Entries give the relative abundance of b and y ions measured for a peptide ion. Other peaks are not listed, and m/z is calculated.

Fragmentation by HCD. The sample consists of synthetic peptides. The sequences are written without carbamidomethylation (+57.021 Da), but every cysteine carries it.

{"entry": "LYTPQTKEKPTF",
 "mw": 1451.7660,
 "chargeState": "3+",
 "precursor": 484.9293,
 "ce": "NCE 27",
 "peak_mz": [166.086,277.155,364.187,378.202,481.253,489.766,492.282,538.293,588.817,621.324,670.348,749.419,850.467,978.525,1075.578],
 "ab": [2,11,8,2,4,3,2,65,100,2,33,3,6,3,7],
 "ann": ["y1","b2","y3","b3","b8++","y8++","y4","y9++","y10++","y5","y11++","y6","y7","y8","y9"]}

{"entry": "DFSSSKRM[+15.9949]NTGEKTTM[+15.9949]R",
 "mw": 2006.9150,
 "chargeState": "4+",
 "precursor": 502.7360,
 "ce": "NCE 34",
 "peak_mz": [175.119,262.628,263.103,322.154,326.676,350.135,423.202,470.232,495.582,524.250,524.592,553.603,582.614,631.637,652.345,678.796,742.844],
 "ab": [2,2,12,2,3,2,5,2,2,8,5,19,100,3,2,2,2],
 "ann": ["y1","y4++","b2","y2","y5++","b3","y3","y8++","y12+++","y4","y13+++","y14+++","y15+++","y16+++","y5","b12++","b13++"]}

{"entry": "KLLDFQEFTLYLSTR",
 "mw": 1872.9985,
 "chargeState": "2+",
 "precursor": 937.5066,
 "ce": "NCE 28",
 "peak_mz": [175.119,242.186,276.167,355.270,363.199,470.297,476.283,617.366,639.346,702.862,745.424,752.430,816.917,853.478,873.459,874.467,1000.546,1021.535,1122.583,1129.589,1235.667,1257.647,1398.730,1404.716,1519.743],
 "ab": [16,27,11,45,49,100,38,38,55,2,24,31,8,46,15,32,75,17,9,67,12,53,7,36,13],
 "ann": ["y1","b2","y2","b3","y3","b4","y4","b5","y5","y11++","b6","y6","y13++","y7","y14++","b7","y8","b8","b9","y9","b10","y10","b11","y11","y12"]}

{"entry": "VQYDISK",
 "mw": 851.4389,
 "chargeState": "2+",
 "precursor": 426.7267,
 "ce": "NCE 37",
 "peak_mz": [147.113,228.134,234.145,347.229,462.256,625.319,753.378],
 "ab": [26,18,100,35,24,25,6],
 "ann": ["y1","b2","y2","y3","y4","y5","y6"]}

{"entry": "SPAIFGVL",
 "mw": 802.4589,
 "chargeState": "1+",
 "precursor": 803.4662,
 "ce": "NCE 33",
 "peak_mz": [185.092,231.170,256.129,288.192,369.213,435.260,516.282,573.303,672.372],
 "ab": [13,3,100,1,37,4,11,18,11],
 "ann": ["b2","y2","b3","y3","b4","y4","b5","b6","b7"]}

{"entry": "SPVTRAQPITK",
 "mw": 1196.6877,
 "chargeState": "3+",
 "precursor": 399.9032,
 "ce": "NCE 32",
 "peak_mz": [147.113,185.092,229.652,248.160,284.160,361.245,370.706,407.251,419.233,457.775,507.309,555.835,657.393,740.405,914.542],
 "ab": [35,20,3,51,2,3,4,2,1,69,100,18,3,7,2],
 "ann": ["y1","b2","y4++","y2","b3","y3","b7++","y7++","b8++","y8++","y9++","y10++","y6","b7","y8"]}

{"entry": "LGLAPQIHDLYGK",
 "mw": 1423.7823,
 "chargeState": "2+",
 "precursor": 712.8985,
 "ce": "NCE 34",
 "peak_mz": [147.113,171.113,204.134,284.197,355.234,367.198,480.282,487.259,535.785,571.304,580.345,595.309,656.356,732.367,830.488,845.452,945.515,973.510,1058.599,1070.563,1141.600,1221.663],
 "ab": [19,32,30,69,8,18,17,3,77,15,2,19,3,43,2,33,7,11,3,100,13,3],
 "ann": ["y1","b2","y2","b3","b4","y3","y4","y8++","y9++","y10++","b6","y5","y12++","y6","b8","y7","b9","y8","b10","y9","y10","b11"]}

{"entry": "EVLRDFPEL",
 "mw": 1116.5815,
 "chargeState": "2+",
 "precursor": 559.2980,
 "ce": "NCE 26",
 "peak_mz": [132.102,229.118,358.197,429.229,493.751,613.330,760.399,776.394,889.478,986.494],
 "ab": [60,9,58,23,9,13,100,8,35,70],
 "ann": ["y1","b2","y3","b7++","b8++","b5","b6","y6","y7","b8"]}